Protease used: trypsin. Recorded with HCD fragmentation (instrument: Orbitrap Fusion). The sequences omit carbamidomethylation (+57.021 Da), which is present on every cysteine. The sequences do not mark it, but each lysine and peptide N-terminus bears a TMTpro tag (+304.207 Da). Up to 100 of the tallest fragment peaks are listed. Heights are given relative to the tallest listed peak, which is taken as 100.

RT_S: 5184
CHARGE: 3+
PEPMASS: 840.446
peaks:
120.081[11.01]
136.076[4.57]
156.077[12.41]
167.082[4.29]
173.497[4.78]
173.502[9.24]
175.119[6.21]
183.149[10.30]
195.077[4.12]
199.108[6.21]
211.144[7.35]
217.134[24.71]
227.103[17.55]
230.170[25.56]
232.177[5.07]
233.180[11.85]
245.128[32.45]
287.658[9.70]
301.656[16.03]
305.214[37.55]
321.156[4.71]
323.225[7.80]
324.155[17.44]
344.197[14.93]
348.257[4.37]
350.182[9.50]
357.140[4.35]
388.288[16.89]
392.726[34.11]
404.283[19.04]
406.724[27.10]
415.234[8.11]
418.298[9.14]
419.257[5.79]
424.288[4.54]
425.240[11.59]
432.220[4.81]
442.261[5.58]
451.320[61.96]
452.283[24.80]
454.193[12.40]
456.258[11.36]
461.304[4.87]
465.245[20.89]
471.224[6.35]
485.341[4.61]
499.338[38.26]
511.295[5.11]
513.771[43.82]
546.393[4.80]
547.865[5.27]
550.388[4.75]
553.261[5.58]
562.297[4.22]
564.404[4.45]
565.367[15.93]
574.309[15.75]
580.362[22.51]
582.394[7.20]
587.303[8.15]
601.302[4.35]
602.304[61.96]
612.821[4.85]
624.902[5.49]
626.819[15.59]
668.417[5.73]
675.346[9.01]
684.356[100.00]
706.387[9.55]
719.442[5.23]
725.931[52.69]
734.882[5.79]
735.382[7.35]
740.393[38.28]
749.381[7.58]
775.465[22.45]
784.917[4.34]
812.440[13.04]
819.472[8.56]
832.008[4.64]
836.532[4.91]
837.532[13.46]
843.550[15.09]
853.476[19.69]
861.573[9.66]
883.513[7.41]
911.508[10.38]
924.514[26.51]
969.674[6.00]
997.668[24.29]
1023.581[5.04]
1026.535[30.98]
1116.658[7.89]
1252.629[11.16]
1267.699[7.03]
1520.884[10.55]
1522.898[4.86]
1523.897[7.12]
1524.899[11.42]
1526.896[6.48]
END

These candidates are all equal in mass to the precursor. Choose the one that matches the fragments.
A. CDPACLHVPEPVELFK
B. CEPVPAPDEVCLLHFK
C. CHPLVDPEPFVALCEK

C - CHPLVDPEPFVALCEK. In terms of matched b and y ions, the counts are 2 for A, 2 for B and 21 for C.

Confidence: 99%
Annotated peaks:
451.32  y1
602.30  b2
513.77  b6++
740.39  y3
305.21  cleaved tag
1026.54  b6
406.72  b4++
924.51  y5
580.36  y2
465.25  b1
853.48  y4
324.16  int PEP
301.66  b2++
574.31  a2
626.82  b8++
344.20  int PFV
812.44  b4
425.24  int PLVD
456.26  b5++
1252.63  b8
120.08  imm(F)
911.51  b5
350.18  b3++
675.35  b9++
415.23  int PFVA
883.51  a5
1267.70  y8
471.22  int PEPF
1023.58  y6
562.30  b7++